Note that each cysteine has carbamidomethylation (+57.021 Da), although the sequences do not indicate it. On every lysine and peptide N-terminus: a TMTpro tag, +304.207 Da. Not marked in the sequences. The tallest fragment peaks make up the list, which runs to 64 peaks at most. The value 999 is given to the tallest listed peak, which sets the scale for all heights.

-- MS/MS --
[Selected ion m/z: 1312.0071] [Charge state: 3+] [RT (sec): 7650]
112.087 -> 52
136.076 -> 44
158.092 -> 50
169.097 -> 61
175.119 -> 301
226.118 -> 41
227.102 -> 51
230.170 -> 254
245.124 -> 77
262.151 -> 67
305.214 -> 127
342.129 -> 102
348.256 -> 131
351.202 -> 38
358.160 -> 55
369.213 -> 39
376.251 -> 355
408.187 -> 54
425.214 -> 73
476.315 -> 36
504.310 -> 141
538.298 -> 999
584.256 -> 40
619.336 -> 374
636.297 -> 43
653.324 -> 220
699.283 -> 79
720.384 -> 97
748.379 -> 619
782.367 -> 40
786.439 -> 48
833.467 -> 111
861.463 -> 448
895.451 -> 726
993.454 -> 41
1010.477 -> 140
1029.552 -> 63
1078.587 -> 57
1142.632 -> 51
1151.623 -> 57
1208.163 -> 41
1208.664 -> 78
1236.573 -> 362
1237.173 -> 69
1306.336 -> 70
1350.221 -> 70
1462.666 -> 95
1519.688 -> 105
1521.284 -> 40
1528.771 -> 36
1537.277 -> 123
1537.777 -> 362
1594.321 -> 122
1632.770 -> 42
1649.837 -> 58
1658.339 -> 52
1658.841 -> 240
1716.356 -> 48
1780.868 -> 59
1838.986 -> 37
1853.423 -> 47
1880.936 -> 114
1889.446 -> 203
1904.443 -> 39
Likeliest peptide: AQDEIPALSVSRPQTGLSFLGPEPEDLEDLYSR
Confidence: near certain
Modifications: only the fixed ones; Chemical formula: C167[13C]7H274N42[15N]2O59; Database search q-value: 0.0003; Protein's organism: Homo sapiens; Neutral mass: 3932.999 Da
Peak assignments: immonium R-NH3 = 112.09, immonium Y = 136.08, y1-NH3 = 158.09, internal PA = 169.10, y1 = 175.12, internal PQ = 226.12, internal PE = 227.10, y2-NH3 = 245.12, y2 = 262.15, intact tag = 305.21, internal PED = 342.13, a1 = 348.26, internal DEI = 358.16, internal PALS = 369.21, b1 = 376.25, y3-NH3 = 408.19, y3 = 425.21, a2 = 476.32, b2 = 504.31, y4 = 538.30, internal PEDLE = 584.26, b3 = 619.34, y5-NH3 = 636.30, y5 = 653.32, internal PEDLED = 699.28, a4 = 720.38, b4 = 748.38, y6 = 782.37, b12(2+) = 786.44, a5 = 833.47, b5 = 861.46, y7 = 895.45, y8-NH3 = 993.45, y8 = 1010.48, b7 = 1029.55, b8 = 1142.63, b19(2+) = 1151.62, b20(2+) = 1208.16, b20(2+) isotope = 1208.66, y10 = 1236.57, p-NH3(3+) = 1306.34, y12 = 1462.67, y13 = 1519.69, y28-NH3(2+) = 1528.77, y28(2+) = 1537.28, y28(2+) isotope = 1537.78, y14 = 1632.77, y30-NH3(2+) = 1649.84, y30(2+) = 1658.34

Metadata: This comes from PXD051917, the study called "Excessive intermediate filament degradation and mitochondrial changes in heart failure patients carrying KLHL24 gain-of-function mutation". Sample origin: Homo sapiens. Peptides were produced with trypsin as the protease. Mass spectrometer: Orbitrap Exploris 480. Fragmentation method: HCD.